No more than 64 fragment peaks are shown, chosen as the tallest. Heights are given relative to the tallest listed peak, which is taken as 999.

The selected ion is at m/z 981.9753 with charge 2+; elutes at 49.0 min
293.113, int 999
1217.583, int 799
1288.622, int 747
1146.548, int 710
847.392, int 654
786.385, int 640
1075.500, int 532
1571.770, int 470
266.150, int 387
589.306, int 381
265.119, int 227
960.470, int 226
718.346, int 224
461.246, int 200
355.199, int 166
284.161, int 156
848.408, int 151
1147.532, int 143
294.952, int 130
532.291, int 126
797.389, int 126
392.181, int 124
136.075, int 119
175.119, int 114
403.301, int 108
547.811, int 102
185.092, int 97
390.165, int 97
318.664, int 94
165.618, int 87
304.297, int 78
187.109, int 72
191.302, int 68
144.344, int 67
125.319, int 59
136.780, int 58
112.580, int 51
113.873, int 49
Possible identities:
#1 YEVPSVAAADLEEGAGQTR	0.99
Molecular formula: C83H131N23O32
Precursor mass error: +1.5 ppm
Explained intensity: 85%
Protein match: Leucine-rich repeat-containing protein 27 (LRRC27, Q9C0I9)
Position in protein: 7-25
Species: Homo sapiens
Marked peaks: 136.075 imm. Y, 175.119 y1, 185.092 int. PS, 187.109 int. SV, 265.119 a2, 266.150 int. VPS-18, 284.161 int. VPS, 293.113 b2, 355.199 int. PSVA, 392.181 b3, 461.246 y4, 532.291 y5, 589.306 y6, 718.346 y7, 786.385 y16^2, 847.392 y8, 960.470 y9, 1075.500 y10, 1146.548 y11, 1217.583 y12, 1288.622 y13, 1571.770 y16

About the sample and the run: Sample: Homo sapiens. Acquired with HCD fragmentation.